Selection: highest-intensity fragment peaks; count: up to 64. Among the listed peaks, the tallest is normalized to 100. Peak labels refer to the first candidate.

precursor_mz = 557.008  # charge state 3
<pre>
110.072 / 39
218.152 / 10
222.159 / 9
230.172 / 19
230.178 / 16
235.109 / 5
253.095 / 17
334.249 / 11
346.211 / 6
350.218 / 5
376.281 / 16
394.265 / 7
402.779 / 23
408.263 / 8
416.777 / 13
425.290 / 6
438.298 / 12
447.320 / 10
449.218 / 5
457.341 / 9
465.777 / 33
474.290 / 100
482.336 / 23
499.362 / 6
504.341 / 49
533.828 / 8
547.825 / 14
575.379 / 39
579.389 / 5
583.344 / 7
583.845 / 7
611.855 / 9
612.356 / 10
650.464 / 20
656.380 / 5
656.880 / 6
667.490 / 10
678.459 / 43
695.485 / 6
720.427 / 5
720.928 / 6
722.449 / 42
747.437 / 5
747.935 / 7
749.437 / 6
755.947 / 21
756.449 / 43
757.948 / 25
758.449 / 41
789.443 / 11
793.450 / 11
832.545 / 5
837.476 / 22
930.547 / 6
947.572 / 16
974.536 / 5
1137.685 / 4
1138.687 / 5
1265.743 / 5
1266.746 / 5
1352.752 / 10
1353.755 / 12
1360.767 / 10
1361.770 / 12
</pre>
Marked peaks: 376.281 = y1 +K(tmt), 447.320 = y2 +A, 504.341 = y3 +G, 575.379 = y4 +A, 722.449 = y5 +F, 837.476 = y6 +D, 974.536 = y7 +H, 499.362 = b2 +(tmt)-LR, 695.485 = b4 +PV, 832.545 = b5 +H, 416.777 = b5^2, 947.572 = b6 +D, 474.290 = b6^2, 547.825 = b7^2 +F, 583.344 = b8^2 +A, 611.855 = b9^2 +G, 482.336 = b2-NH3, 579.389 = b3-NH3, 678.459 = b4-NH3, 408.263 = b5-NH3^2, 930.547 = b6-NH3, 465.777 = b6-NH3^2, 667.490 = a4, 253.095 = internal HD, 449.218 = internal PVHD, 110.072 = immonium H, 230.172 = tag ion, 583.845 = b8^2 13C, 612.356 = b9^2 13C
Match: (tmt)-LRPVHDFAGAK(tmt) (near certain)
Modifications: a TMT 6/10/11-plex tag on the N-terminus and a TMT 6/10/11-plex tag on K11; Share of listed intensity explained: 59%; Cleavages seen: 8 of 10; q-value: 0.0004; Source protein: 3-chloro-4-hydroxyphenylacetate reductive dehalogenase (cprA, P81594); Residues: 59-69

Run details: Sample species: Desulfitobacterium hafniense DCB-2. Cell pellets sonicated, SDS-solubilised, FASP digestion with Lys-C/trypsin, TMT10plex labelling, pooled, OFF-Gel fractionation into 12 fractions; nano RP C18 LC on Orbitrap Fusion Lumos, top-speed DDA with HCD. Conditions of this sample: strain: DCB-2; material: cells; extract: OFF-Gel peptide fraction; fraction: 12. Protease used: trypsin. Peptides were fragmented with HCD and the spectra were recorded on Orbitrap Fusion Lumos.